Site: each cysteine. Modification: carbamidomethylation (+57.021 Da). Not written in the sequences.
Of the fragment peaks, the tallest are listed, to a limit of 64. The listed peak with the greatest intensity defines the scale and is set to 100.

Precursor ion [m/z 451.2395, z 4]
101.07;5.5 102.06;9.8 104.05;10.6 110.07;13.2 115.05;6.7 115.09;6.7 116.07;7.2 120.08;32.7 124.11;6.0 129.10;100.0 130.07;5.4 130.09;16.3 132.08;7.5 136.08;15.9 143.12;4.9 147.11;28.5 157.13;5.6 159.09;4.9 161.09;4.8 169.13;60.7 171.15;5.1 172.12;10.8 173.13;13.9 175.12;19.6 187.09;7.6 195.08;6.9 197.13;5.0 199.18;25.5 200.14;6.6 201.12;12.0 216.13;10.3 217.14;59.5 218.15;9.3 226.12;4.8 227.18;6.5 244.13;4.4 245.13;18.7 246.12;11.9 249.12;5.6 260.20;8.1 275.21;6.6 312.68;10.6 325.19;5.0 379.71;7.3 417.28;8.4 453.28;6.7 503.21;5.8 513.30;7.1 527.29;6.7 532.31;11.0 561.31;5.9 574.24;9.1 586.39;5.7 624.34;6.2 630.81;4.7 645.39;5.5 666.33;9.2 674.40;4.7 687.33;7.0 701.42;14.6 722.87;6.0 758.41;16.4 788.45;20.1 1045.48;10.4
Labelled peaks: y1 = 147.11; y2 = 218.15; y4 = 417.28; y5 = 532.31; y7 = 758.41; y7^2 = 379.71; y10 = 1045.48; y12^2 = 630.81; y13^2 = 666.33; y14^2 = 722.87; b2 = 245.13; y1-18 = 129.10; y1-17 = 130.09; y2-18 = 200.14; y2-17 = 201.12; b4-18 = 453.28; a2 = 217.14; E immonium = 102.06; M immonium = 104.05
Candidates:
  LMLLASKGDDPEDAKAK, very high
PTMs: none
Molecular formula: C77H132N20O27S
Calculated monoisotopic mass: 1800.9292 Da
Measured neutral mass: 1800.929 Da
Residues the ladder does not order: L1-M2, S6-K7, G8-D10, P11-E12, A14-K15

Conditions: Derived from Homo sapiens. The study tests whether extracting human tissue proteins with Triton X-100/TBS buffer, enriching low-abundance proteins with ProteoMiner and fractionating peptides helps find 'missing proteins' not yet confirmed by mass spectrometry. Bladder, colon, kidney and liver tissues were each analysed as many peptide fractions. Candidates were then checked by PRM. Proteins were subjected to digestion with trypsin. Dissociation method: HCD.